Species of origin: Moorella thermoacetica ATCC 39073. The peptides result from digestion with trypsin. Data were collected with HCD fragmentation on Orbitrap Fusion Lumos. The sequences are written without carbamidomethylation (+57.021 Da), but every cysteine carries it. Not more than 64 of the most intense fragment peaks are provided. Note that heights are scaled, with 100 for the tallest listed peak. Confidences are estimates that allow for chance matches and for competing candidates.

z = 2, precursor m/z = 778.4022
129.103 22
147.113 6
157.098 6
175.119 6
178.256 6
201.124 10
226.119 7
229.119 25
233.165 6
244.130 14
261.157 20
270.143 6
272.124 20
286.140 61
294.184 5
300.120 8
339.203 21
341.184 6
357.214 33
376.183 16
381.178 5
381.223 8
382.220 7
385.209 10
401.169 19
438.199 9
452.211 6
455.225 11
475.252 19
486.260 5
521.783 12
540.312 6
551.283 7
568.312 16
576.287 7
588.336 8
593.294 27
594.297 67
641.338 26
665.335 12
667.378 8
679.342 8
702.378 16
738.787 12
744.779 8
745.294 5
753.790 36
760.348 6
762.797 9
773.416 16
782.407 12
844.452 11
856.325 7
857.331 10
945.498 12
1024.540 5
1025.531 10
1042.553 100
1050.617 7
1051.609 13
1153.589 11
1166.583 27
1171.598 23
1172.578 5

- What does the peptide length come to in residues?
  Peptide length = 15 residues.

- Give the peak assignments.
  147.113 y1+ +K; 261.157 y2+ +N; 376.183 y3+ +D; 475.252 y4+ +V; 588.336 y5+ +I; 702.378 y6+ +N; 773.416 y7+ +A; 844.452 y8+ +A; 945.498 y9+ +T; 1042.553 y10+ +P; 521.783 y10++; 1171.598 y11+ +E; 229.119 b2+ +ID; 286.140 b3+ +G; 385.209 b4+ +V; 129.103 y1-H2O+; 244.130 y2-NH3+; 1024.540 y10-H2O+; 1025.531 y10-NH3+; 1153.589 y11-H2O+; 593.294 b6-H2O+; 201.124 a2+; 357.214 a4+; 157.098 internal-GV; 270.143 internal-PTA; 272.124 internal-DGV; 341.184 internal-PTAA; 401.169 internal-DGVE; 455.225 internal-PTAAN; 568.312 internal-PTAANI

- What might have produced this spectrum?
  * IDGVEPTAANIVDNK, 99%

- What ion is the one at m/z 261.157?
  The ion observed at m/z 261.157 is y2+. It represents the last 2 residues (NK), charge 1+.

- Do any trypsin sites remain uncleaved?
  Missed cleavages: none.